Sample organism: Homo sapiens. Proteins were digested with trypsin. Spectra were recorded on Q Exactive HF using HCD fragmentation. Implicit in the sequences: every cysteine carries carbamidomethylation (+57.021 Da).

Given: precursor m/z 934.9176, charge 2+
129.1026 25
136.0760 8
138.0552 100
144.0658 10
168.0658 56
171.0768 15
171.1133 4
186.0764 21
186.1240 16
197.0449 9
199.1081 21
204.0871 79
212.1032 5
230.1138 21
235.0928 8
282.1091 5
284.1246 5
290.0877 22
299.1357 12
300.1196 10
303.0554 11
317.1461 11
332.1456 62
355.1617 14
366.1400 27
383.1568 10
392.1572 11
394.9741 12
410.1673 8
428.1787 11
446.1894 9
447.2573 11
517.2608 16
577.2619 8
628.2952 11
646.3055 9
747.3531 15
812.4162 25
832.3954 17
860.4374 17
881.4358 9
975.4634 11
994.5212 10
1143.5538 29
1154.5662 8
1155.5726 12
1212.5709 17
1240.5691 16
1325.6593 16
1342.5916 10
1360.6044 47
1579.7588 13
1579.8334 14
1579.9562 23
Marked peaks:
y2 +TD 235.0928
y3 +P 332.1456
y5 +GK 517.2608
y6 +E 646.3055
y7 +T 747.3531
y8 +L 860.4374
y9 +D 975.4634
y11 +PA 1143.5538
b4 446.1894
y12-H3PO4 1212.5709
y13-H3PO4 1325.6593
b3-H2O 300.1196
b4-H2O 428.1787
b6-H3PO4 628.2952
int(PAD) 284.1246
int(STQ-H2O) 299.1357
int(STQ) 317.1461
First choice: ESTQLS(+79.97)PADLTEGKPTD
P(correct): 99%
Lower-ranked matches: none in contention
Elemental formula: C74H122N19O35P | Mass error: +6.3 ppm | Protein: RNA cytosine C(5)-methyltransferase NSUN2 (NSUN2, Q08J23) | Species: Homo sapiens | Cleavage: one end was not made by the enzyme